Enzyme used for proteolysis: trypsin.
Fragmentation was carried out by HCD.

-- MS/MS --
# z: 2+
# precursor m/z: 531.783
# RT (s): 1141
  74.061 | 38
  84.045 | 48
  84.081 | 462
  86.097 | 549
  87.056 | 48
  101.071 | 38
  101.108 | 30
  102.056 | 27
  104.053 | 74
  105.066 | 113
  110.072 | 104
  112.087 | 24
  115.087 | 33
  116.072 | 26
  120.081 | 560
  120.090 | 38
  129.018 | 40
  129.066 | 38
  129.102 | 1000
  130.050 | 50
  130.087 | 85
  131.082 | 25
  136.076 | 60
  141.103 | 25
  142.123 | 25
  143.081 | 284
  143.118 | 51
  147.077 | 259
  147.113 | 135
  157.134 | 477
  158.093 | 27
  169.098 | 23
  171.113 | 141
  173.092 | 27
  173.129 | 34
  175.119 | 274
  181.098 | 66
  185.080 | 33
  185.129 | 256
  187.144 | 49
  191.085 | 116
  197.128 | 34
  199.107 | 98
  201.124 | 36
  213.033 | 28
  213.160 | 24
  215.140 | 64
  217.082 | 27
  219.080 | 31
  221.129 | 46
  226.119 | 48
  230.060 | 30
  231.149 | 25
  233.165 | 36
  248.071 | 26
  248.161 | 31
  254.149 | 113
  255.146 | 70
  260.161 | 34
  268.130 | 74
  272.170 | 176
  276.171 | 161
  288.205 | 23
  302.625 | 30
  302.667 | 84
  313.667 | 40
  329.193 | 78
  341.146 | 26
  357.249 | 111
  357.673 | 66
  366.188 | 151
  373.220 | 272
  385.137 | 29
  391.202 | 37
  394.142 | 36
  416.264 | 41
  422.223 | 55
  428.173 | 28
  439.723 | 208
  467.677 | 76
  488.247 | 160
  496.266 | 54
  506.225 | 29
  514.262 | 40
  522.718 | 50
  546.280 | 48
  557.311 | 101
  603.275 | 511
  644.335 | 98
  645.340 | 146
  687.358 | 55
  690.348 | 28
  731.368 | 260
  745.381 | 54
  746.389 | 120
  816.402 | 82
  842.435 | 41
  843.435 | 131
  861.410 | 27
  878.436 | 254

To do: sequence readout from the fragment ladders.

Precursor record: m/z 531.783 | charge 2+ | neutral mass 1061.551 Da.

y series read C-terminus first; origin at water plus a proton (19.018):
y1 175.119: +156.101 = R
y2 272.170: +97.051 = P
y3 373.220: +101.050 = T
y4 488.247: +115.027 = D
y5 603.275: +115.028 = D
y6 731.368: +128.093 = K
y7 878.436: +147.068 = F
Difference between MH+ and the last y ion: 184.12 = a gap consistent with A + L/I

Series: b; read from: N-terminus; start: a proton (1.007):
b2 185.129: +184.122 = a gap consistent with A + L/I
b? 690.348: +505.219 = residues left unassigned
MH+ minus water minus the last b ion: 354.20 = residues left unassigned

Partial sequence: <184.122>FKDDTPR.

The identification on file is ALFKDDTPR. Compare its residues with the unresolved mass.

AL weighs 184.121, for the gap of 184.122.
Calculated mass 1061.551 Da; observed 1061.551 Da.

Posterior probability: 0.99
Interpreted peaks: 120.08 = imm. F | 86.10 = imm. L/I | 603.28 = y5 | 157.13 = a2 | 84.08 = imm. K-NH3 | 175.12 = y1 | 373.22 = y3 | 731.37 = y6 | 185.13 = b2 | 878.44 = y7 | 439.72 = y7 2+ | 272.17 = y2 | 276.17 = internal FK | 488.25 = y4 | 366.19 = y6 2+ | 171.11 = internal TP-CO | 557.31 = b5-H2O | 199.11 = internal TP | 255.15 = y2-NH3 | 357.67 = y6-NH3 2+ | 181.10 = internal TP-H2O | 496.27 = y8 2+ | 74.06 = imm. T | 101.11 = imm. K | 506.23 = internal FKDD | 690.35 = b6 | 158.09 = y1-NH3 | 861.41 = y7-NH3 | 217.08 = internal DT | 112.09 = imm. R-NH3